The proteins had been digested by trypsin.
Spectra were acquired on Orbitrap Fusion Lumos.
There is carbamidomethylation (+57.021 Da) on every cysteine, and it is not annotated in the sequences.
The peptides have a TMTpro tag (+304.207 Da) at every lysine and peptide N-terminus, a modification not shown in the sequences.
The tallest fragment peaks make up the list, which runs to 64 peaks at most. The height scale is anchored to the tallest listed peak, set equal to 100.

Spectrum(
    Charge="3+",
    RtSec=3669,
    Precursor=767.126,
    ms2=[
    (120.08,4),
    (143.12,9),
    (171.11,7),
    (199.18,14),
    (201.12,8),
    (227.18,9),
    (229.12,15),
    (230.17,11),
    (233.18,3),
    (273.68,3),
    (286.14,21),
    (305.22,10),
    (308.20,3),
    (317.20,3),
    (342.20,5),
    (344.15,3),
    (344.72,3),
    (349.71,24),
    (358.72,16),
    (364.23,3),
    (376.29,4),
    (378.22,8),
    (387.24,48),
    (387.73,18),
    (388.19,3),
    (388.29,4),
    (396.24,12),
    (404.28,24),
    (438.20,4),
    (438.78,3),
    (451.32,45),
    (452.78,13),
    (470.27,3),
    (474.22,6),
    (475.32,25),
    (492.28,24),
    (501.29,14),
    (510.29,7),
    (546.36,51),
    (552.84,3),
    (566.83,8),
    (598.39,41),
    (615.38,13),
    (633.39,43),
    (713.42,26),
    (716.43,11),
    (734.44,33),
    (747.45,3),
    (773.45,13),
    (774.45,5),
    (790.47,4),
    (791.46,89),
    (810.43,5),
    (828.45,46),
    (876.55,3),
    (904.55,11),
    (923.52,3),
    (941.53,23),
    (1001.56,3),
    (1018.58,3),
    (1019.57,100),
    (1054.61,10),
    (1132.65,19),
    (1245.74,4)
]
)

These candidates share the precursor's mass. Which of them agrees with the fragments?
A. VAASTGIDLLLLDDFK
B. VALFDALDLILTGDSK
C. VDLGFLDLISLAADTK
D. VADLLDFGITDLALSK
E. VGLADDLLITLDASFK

VAASTGIDLLLLDDFK, option A. Matching the b and y ions to the spectrum gives 16 for A, 3 for B, 2 for C, 3 for D and 3 for E.

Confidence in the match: strong
Peak assignments: 120.08 (imm F), 143.12 (int. GI-28), 171.11 (int. GI), 199.18 (int. LL-28), 201.12 (int. ID-28), 227.18 (int. LL), 229.12 (int. ID), 286.14 (int. GID), 305.22 (cleaved tag), 342.20 (int. IDL), 344.15 (int. LDD), 376.29 (a1), 404.28 (b1), 451.32 (y1), 475.32 (b2), 546.36 (b3), 598.39 (y2), 615.38 (b4-18), 633.39 (b4), 713.42 (y3), 716.43 (b5-18), 734.44 (b5), 773.45 (b6-18), 791.46 (b6), 810.43 (y4-18), 828.45 (y4), 876.55 (a7), 904.55 (b7), 923.52 (y5-18), 941.53 (y5), 1001.56 (b8-18), 1019.57 (b8), 1054.61 (y6), 1132.65 (b9), 1245.74 (b10)